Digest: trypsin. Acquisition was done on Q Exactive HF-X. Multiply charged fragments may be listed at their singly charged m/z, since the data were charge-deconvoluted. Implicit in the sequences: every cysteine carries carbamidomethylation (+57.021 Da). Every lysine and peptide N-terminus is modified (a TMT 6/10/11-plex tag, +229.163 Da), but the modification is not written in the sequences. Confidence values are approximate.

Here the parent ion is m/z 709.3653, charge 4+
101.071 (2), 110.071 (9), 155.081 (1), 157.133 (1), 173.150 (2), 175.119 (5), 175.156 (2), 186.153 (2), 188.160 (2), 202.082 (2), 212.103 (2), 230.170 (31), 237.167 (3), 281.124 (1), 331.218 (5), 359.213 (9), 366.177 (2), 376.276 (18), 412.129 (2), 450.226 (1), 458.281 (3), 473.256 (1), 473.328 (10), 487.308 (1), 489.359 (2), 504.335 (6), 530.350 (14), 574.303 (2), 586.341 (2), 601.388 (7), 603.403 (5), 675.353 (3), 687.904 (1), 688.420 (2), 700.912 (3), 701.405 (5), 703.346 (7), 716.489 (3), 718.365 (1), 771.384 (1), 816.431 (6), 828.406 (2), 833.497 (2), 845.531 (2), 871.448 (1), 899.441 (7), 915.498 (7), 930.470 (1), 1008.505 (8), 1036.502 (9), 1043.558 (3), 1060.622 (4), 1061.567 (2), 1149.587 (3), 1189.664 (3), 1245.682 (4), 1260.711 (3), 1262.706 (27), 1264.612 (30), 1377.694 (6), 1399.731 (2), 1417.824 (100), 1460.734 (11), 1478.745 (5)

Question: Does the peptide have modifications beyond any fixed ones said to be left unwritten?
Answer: Negative.

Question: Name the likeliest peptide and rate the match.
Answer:
1. SHTSEGAHLDITPNSGAAGNSAGPK: 0.99

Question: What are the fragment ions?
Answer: 376.276 is y1 +K, 473.328 is y2 +P, 237.167 is y2^2+, 530.350 is y3 +G, 601.388 is y4 +A, 688.420 is y5 +S, 771.384 is b5, 828.406 is b6 +G, 899.441 is b7 +A, 450.226 is b7^2+, 1036.502 is b8 +H, 1149.587 is b9 +L, 1264.612 is b10 +D, 1377.694 is b11 +I, 1478.745 is b12 +T, 1460.734 is b12-18, 871.448 is a7, 1008.505 is a8, 366.177 is HLD internal, 110.071 is imm H, 230.170 is whole tag

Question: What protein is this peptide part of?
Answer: Protein NDRG1 (NDRG1, Q92597), residues 364 to 388.

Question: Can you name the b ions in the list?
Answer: b5, b6, b7, b8, b9, b10, b11 and b12.